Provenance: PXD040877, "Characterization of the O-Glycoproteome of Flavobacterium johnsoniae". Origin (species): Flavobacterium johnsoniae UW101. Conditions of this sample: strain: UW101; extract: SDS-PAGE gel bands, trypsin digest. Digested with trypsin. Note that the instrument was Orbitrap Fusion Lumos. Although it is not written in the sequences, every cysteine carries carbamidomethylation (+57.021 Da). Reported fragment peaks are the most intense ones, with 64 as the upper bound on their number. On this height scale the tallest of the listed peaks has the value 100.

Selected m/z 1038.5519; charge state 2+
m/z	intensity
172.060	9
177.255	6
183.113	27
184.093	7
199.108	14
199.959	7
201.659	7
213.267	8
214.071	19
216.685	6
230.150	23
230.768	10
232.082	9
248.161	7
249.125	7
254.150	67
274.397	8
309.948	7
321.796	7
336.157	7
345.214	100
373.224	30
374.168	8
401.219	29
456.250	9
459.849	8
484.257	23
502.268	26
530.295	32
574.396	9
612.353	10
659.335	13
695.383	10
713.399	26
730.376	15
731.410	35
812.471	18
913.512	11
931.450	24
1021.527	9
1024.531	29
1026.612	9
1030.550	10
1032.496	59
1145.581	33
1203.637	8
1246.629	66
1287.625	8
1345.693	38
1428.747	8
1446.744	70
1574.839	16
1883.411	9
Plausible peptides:
* [Delta:H(2)C(2)]-VGAFTKTVTITSNAEGQPTK [90%]
Backbone bonds with an ion: 15 of 19
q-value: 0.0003
Protein match: DUF1573 domain-containing protein (Fjoh_1722, A5FJ62)
Neutral mass: 2075.089 Da
Residues whose order the peaks leave open: V1-G2, S12-N13, G16-Q17, T19-K20
Annotation:
183.113,b2+
199.108,internal-PT
230.150,y2-H2O+
248.161,y2+
249.125,internal-FT
254.150,b3+
345.214,y3+
373.224,a4+
374.168,internal-TSNA
401.219,b4+
456.250,y4-NH3+
484.257,b5-H2O+
502.268,b5+
530.295,y5+
612.353,b6-H2O+
659.335,y6+
713.399,b7-H2O+
730.376,y7+
731.410,b7+
812.471,b8-H2O+
913.512,b9-H2O+
931.450,y9+
1032.496,y10+
1145.581,y11+
1246.629,y12+
1345.693,y13+
1428.747,y14-H2O+
1446.744,y14+
1574.839,y15+